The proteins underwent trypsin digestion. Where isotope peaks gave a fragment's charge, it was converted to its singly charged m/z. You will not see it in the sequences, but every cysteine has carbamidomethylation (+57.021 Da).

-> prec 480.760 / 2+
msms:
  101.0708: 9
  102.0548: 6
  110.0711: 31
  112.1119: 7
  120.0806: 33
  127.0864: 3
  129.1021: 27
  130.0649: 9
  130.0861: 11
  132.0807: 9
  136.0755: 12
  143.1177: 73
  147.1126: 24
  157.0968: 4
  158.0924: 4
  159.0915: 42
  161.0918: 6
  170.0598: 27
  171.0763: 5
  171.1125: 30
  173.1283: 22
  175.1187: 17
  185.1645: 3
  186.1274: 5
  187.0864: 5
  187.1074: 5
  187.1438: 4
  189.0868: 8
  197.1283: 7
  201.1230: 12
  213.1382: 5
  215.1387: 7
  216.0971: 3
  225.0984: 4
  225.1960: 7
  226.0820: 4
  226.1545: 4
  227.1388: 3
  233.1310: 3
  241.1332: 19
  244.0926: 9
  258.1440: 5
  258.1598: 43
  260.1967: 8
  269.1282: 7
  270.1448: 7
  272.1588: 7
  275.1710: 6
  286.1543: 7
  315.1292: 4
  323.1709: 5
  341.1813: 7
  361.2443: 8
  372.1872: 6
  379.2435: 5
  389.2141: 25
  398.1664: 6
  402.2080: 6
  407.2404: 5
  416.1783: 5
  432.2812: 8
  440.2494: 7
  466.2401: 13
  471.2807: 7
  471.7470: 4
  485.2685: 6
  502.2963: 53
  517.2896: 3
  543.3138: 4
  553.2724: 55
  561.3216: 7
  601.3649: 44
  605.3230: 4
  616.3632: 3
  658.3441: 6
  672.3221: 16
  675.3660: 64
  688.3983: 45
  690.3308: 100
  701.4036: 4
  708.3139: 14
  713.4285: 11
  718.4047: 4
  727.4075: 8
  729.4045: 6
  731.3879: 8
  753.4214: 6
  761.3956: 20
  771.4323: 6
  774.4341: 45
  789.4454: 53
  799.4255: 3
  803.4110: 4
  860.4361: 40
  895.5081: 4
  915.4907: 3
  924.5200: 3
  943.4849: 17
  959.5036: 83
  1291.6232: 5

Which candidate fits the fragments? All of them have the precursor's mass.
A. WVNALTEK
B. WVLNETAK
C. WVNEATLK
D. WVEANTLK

Candidate C, WVNEATLK. Count the b and y ions that match: 5 for A, 4 for B, 8 for C and 6 for D.

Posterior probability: 0.99
Fragment assignments: imm. E = 102.0548; y1-H2O = 129.1021; y1-NH3 = 130.0861; y1 = 147.1126; imm. W = 159.0915; a2 = 258.1598; y2 = 260.1967; y5-H2O(2+) = 272.1588; b2 = 286.1543; y3 = 361.2443; y4 = 432.2812; y5-H2O = 543.3138; y5 = 561.3216; y6-NH3 = 658.3441; y6 = 675.3660; y7 = 774.4341